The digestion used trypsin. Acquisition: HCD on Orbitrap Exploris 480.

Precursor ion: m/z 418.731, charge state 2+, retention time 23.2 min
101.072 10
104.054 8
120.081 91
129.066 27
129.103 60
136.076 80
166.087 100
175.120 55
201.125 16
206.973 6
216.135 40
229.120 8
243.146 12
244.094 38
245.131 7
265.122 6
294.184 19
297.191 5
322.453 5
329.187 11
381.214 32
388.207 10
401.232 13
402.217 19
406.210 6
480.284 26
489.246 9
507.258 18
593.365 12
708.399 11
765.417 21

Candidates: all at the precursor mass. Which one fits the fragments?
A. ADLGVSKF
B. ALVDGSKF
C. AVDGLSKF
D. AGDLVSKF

Answer D: AGDLVSKF. Matched fragment ions of the b and y series: 5 for A, 4 for B, 4 for C and 10 for D.

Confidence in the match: confident, 99%
Ions assigned:
- y1, 166.087
- y2, 294.184
- y3, 381.214
- y4, 480.284
- y5, 593.365
- y5^2, 297.191
- y6, 708.399
- y7, 765.417
- b2, 129.066
- b3, 244.094
- a2, 101.072
- int(DL-CO), 201.125
- int(SK), 216.135
- int(DL), 229.120
- Imm-F, 120.081